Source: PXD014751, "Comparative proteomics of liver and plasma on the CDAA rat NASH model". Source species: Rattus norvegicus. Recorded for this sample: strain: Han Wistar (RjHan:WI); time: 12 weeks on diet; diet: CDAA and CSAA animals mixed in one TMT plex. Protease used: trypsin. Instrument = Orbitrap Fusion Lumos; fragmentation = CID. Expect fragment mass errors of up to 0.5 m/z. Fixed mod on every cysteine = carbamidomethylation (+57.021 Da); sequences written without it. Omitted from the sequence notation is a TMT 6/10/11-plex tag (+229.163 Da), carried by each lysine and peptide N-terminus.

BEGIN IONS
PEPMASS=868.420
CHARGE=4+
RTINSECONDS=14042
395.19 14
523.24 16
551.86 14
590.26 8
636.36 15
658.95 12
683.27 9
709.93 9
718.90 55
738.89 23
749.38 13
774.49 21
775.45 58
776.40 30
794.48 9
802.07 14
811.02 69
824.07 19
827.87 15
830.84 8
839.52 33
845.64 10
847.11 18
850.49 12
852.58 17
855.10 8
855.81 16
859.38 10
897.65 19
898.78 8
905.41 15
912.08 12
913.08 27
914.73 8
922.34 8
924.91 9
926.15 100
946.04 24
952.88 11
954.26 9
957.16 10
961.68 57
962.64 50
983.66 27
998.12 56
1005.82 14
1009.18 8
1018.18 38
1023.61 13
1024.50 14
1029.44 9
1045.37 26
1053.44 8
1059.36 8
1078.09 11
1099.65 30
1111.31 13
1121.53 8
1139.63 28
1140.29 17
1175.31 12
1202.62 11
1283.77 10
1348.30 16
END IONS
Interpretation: M[Oxidation]VNSVEGCAGDALAGFVACNPDLQLLQGYR (prob. 99%)
Modified residues: oxidation on M1
Formula: C145[13C]4H237N40[15N]O48S3
Theoretical neutral mass: 3469.6631 Da
Explained intensity: 61%
Bonds covered: 20 of 29
Precursor neutral mass: 3469.651 Da
Interpreted peaks: 395.19 = y3, 523.24 = y4, 636.36 = y5, 749.38 = y6, 1202.62 = y10, 658.95 = y11²⁺, 738.89 = y12²⁺, 774.49 = y13²⁺, 824.07 = y14²⁺, 897.65 = y15²⁺, 926.15 = y16²⁺, 961.68 = y17²⁺, 1018.18 = y18²⁺, 1053.44 = y19²⁺, 1111.31 = y20²⁺, 1139.63 = y21²⁺, 1175.31 = y22²⁺, 1283.77 = y24²⁺, 1348.30 = y25²⁺, 590.26 = b3, 905.41 = b6, 718.90 = b12²⁺, 775.45 = b13²⁺, 811.02 = b14²⁺, 839.52 = b15²⁺, 913.08 = b16²⁺, 998.12 = b18²⁺, 1078.09 = b19²⁺, 859.38 = y7-H2O